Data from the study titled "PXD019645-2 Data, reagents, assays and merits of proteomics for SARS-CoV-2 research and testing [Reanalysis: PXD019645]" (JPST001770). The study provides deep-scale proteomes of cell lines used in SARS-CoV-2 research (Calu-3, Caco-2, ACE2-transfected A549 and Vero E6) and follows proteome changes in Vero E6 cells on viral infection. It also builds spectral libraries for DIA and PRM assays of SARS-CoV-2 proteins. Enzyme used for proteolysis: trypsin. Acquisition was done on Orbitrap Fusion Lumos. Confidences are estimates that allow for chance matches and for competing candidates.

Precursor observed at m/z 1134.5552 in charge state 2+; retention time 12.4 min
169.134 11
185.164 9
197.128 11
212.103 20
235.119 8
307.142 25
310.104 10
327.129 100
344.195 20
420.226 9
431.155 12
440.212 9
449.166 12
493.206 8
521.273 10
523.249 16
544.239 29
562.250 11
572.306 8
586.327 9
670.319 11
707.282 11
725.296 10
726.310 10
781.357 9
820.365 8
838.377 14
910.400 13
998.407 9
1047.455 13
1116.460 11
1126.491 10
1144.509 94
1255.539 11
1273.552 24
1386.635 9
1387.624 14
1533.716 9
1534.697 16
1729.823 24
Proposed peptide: VLPNDPVFLEPHEEMTLC[Carbamidomethyl]K
Match confidence: 99%
Chemical formula: C101H158N24O31S2
Error: -0.3 ppm
Share of listed intensity explained: 64%
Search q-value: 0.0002
Measured neutral mass: 2267.096 Da
Order not shown by the fragments: V1-D5, P6-V7, E14-M15, C18-K19
Peak assignments:
307.142  y(2) +C[Carbamidomethyl]K
420.226  y(3) +L
521.273  y(4) +T
781.357  y(6) +EM
910.400  y(7) +E
1047.455  y(8) +H
1144.509  y(9) +P
1273.552  y(10) +E
1386.635  y(11) +L
1533.716  y(12) +F
1729.823  y(14) +PV
1126.491  y(9)-H2O
1255.539  y(10)-H2O
185.164  a(2)
327.129  PND internal
344.195  PVF internal
440.212  LPND internal
493.206  EPHE internal
523.249  PNDPV internal
670.319  PNDPVF internal